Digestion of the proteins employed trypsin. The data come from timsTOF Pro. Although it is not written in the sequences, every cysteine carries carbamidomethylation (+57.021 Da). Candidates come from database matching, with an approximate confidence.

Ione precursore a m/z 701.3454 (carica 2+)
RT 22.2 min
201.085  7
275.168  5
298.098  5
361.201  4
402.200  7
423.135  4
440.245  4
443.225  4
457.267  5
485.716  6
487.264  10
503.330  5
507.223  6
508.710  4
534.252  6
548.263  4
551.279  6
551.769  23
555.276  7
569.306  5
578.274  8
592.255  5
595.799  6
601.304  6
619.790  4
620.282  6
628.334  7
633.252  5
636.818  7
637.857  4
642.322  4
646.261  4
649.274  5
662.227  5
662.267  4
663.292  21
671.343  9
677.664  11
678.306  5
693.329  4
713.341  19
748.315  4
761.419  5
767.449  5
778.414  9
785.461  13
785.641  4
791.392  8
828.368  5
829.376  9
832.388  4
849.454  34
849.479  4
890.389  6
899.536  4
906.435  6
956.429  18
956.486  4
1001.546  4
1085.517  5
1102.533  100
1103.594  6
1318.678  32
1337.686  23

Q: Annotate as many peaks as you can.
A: y2 = 275.168; y5 = 548.263; y6 = 663.292; y7 = 791.392; y10 = 1102.533; y10²⁺ = 551.769; y11²⁺ = 601.304; b2 = 201.085; y4-H2O = 443.225; y6-NH3 = 646.261; y10-NH3 = 1085.517; b7-H2O²⁺ = 361.201; int PVDK = 440.245; int PVDKD = 555.276

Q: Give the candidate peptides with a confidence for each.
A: [+42.0106]-ASVPVDKDSADQK
Reliability: 0.99

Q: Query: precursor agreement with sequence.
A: The deviation from the calculated m/z of 701.3464 is -1.5 ppm.